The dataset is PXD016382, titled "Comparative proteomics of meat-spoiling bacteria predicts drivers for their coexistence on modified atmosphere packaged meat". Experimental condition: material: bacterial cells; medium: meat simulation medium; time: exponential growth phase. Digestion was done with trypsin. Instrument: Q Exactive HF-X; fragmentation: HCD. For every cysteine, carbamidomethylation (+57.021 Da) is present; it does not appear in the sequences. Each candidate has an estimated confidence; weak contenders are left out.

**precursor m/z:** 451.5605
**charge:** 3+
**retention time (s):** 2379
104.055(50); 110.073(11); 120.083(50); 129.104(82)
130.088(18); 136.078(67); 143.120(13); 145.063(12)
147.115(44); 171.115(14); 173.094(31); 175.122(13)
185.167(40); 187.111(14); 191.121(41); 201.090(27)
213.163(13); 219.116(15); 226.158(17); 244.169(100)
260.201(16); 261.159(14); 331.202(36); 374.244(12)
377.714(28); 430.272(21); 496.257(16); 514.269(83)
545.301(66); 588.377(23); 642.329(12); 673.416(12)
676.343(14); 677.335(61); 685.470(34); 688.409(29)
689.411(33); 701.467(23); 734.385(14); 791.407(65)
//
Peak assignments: 147.115 (y1+), 244.169 (y2+), 331.202 (y3+), 430.272 (y4+), 545.301 (y5+), 676.343 (y6+), 514.269 (b4+), 677.335 (b5+), 129.104 (y1-H2O+), 130.088 (y1-NH3+), 226.158 (y2-H2O+), 191.121 (b3-H2O++), 496.257 (b4-H2O+), 187.111 (int. VS), 104.055 (imm. M), 136.078 (imm. Y)
Peptide call: ERLDYMDVSPK
Chance of being right: 99%
Calculated monoisotopic mass: 1351.6442 Da
Error: +11.4 ppm
Share of listed intensity explained: 57%
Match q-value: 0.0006
Protein match: DNA-directed RNA polymerase subunit beta (rpoB, A0A1D2JV75)
Residues: 604-614
Organism: Brochothrix thermosphacta
Neutral mass: 1351.660 Da